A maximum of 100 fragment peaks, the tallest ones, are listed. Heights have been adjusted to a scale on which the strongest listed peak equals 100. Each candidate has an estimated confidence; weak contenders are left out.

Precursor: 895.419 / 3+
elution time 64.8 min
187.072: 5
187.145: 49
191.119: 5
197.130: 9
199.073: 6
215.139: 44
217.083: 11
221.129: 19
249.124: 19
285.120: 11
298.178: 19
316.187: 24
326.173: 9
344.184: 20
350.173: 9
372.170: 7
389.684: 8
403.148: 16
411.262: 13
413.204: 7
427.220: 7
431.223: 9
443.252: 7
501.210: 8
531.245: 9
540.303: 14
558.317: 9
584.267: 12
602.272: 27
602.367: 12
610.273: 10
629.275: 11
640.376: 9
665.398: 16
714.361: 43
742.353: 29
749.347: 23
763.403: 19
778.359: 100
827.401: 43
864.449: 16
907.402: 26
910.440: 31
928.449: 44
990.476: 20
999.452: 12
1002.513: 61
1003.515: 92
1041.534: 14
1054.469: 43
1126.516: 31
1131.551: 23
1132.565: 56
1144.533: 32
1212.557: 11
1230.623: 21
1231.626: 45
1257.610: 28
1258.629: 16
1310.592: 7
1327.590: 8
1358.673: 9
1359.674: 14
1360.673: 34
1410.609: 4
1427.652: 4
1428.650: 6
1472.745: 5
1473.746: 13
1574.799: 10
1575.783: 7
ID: AYHEQLSVSEITNSAFEPANMM[+15.9949]AK, low; else AYHEQLSVSEITNSAFEPANM[+15.9949]MAK, low
The doubt is over which residue is modified.
Observed mass: 2683.235 Da
Identified fragments (top candidate): 610.27 [y5] | 778.36 [y7] | 389.68 [y7^2] | 907.40 [y8] | 1054.47 [y9] | 1212.56 [y11] | 1427.65 [y13] | 372.17 [b3] | 501.21 [b4] | 629.28 [b5] | 742.35 [b6] | 928.45 [b8] | 1144.53 [b10] | 1257.61 [b11] | 1358.67 [b12] | 990.48 [y9-64] | 1410.61 [y13-17] | 910.44 [b8-18] | 1126.52 [b10-18] | 714.36 [a6] | 326.17 [EIT-18 internal] | 344.18 [EIT internal] | 1359.67 [b12 iso1] | 1428.65 [y13 iso1]

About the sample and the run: Source organism: Plasmodium falciparum 3D7. Experimental condition: strain: 3D7. The protease used was trypsin. Instrument: Q Exactive HF-X; fragmentation: HCD.